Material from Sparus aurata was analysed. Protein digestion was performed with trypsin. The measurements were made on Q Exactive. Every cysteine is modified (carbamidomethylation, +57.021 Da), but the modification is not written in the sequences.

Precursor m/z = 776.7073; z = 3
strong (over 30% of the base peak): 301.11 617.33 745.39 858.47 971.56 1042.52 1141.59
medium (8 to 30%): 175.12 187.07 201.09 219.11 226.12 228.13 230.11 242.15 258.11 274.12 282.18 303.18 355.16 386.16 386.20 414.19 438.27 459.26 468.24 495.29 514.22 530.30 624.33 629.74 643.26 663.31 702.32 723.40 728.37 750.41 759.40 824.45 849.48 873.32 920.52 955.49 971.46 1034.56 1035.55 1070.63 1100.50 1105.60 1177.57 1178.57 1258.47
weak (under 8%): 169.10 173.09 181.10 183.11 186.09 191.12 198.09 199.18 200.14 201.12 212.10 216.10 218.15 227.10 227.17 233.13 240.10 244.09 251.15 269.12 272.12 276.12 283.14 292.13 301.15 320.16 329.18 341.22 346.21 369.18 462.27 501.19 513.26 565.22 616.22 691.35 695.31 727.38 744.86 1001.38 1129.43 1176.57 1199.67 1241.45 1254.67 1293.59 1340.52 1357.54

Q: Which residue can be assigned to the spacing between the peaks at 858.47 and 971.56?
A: The step is 113.09; leucine or isoleucine (L/I) has residue mass 113.08 and matches it.

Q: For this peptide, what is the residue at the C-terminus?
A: R = arginine.

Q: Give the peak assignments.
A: 175.12 (y1), 303.18 (y2), 459.26 (y4), 530.30 (y5), 617.33 (y6), 745.39 (y7), 858.47 (y8), 971.56 (y9), 1070.63 (y10), 1199.67 (y11), 201.09 (b2), 272.12 (b3), 386.16 (b4), 514.22 (b5), 643.26 (b6), 873.32 (b8), 1001.38 (b9), 1129.43 (b10), 1258.47 (b11), 1357.54 (b12), 727.38 (y7-H2O), 728.37 (y7-NH3), 1241.45 (b11-NH3), 1340.52 (b12-NH3), 173.09 (a2), 198.09 (internal-SAG-H2O), 216.10 (internal-SAG), 228.13 (internal-AGV), 329.18 (internal-LQS), 501.19 (internal-DQQE)

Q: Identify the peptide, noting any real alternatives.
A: AEANQEDDQQEVLLQSAGVQR
Confidence: 0.99